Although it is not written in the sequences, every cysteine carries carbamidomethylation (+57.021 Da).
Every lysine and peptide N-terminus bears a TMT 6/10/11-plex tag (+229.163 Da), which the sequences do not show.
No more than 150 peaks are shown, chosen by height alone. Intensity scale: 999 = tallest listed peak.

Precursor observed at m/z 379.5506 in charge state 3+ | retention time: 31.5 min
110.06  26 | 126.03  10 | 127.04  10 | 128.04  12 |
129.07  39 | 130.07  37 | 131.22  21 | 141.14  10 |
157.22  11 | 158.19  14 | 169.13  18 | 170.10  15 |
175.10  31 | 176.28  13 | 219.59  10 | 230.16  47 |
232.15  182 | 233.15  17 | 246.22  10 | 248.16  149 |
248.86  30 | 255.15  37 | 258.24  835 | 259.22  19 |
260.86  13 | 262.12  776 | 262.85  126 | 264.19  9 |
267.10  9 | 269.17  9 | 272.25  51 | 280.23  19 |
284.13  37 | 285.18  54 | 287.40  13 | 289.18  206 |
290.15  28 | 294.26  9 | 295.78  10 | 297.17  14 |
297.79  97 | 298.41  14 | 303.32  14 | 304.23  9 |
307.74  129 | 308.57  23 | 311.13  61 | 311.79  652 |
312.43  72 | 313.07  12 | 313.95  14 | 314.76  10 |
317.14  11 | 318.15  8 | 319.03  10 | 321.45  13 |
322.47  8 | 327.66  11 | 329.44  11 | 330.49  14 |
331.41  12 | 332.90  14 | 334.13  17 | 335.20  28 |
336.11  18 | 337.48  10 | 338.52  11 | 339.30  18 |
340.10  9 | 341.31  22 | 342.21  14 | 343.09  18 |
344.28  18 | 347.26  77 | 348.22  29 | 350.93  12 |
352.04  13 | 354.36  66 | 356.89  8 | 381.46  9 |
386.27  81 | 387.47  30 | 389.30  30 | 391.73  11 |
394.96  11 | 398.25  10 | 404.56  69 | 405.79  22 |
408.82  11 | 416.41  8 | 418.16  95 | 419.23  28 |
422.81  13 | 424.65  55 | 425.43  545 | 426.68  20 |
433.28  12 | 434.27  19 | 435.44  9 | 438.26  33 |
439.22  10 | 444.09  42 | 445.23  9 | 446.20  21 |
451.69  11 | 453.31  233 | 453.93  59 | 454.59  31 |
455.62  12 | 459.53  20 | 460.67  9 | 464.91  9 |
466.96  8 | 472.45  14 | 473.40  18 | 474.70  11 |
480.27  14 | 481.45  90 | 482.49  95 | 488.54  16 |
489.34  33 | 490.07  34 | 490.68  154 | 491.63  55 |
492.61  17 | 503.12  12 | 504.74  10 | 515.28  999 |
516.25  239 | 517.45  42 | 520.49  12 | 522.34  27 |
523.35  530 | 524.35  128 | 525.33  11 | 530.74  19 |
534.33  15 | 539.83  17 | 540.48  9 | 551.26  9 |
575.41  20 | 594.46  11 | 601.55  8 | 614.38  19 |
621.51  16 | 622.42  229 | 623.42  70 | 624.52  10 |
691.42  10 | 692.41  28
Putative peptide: GVHVPADGR (99%)
Modified residues: only the fixed ones
Chemical formula: C46[13C]4H82N15[15N]O14
Calculated monoisotopic mass: 1135.6301 Da
Share of listed intensity explained: 64%
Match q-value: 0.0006
Organism: Pelagomonas calceolata
Residues whose order the peaks leave open: none
Ions assigned: 110.06 [immonium H] | 175.10 [y_1+] | 232.15 [y_2+] | 258.24 [y_5++] | 262.12 [b_3++] | 307.74 [y_6++] | 311.79 [b_4++] | 347.26 [y_3+] | 386.27 [b_2+] | 418.16 [y_4+] | 419.23 [y_4+ isotope] | 425.43 [y_8++] | 453.31 [b_7++] | 515.28 [y_5+] | 516.25 [y_5+ isotope] | 523.35 [b_3+] | 524.35 [b_3+ isotope] | 622.42 [b_4+] | 623.42 [b_4+ isotope]

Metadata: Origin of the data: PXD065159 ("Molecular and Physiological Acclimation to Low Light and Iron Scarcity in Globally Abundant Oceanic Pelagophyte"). Taxonomy: Pelagomonas calceolata. The sample: strain: CCMP1756; material: cells; medium: Aquil synthetic seawater; mixed conditions: iron replete, deplete and resupply at high and low light, day and night, plus pooled reference; fraction: 4. Enzyme used for proteolysis: trypsin. MS instrument: LTQ Orbitrap Velos | fragmentation: CID. The fragment scans are low resolution (about ±0.5 m/z).